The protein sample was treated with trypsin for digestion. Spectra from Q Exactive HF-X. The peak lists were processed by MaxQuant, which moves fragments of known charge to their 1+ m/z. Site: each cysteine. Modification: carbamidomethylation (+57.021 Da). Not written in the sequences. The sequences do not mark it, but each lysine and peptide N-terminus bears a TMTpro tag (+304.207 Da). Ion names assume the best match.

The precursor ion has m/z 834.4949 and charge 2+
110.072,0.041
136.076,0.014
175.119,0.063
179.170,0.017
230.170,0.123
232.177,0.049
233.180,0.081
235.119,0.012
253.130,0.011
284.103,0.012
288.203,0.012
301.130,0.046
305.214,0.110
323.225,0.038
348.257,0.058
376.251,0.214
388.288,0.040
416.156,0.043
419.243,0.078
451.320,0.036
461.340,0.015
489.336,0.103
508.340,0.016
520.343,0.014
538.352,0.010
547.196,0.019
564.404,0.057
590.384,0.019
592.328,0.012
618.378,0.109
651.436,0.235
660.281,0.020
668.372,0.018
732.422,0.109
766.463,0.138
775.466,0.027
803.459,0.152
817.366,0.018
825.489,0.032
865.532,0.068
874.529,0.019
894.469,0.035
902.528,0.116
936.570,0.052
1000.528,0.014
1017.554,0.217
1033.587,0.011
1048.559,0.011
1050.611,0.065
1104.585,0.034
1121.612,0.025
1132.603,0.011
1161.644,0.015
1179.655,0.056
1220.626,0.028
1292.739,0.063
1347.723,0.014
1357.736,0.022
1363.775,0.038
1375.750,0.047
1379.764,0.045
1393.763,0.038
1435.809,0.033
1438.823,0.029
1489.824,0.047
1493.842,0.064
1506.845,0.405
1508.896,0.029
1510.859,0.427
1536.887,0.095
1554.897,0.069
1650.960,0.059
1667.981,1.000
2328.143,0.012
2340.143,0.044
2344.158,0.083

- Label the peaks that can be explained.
  - y2+, 564.40
- y3+, 651.44
- y4+, 766.46
- y5+, 865.53
- y6+, 936.57
- y7+, 1050.61
- y8+, 1179.66
- y9+, 1292.74
- b1+, 376.25
- b2+, 489.34
- b3+, 618.38
- b4+, 732.42
- b5+, 803.46
- b6+, 902.53
- b7+, 1017.55
- b8+, 1104.59
- b9+, 1536.89
- y7-NH3+, 1033.59
- y8-H2O+, 1161.64
- b7-NH3+, 1000.53
- a1+, 348.26
- a2+, 461.34
- a3+, 590.38
- a5+, 775.47
- a6+, 874.53
- a9+, 1508.90
- precursor-H2O++, 825.49
- precursor+, 1667.98
- intact tag, 305.21

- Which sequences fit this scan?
  ALENAVN(+0.98)SKI - secure

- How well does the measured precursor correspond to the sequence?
  Calculated m/z: 834.4948; error: +0.1 ppm.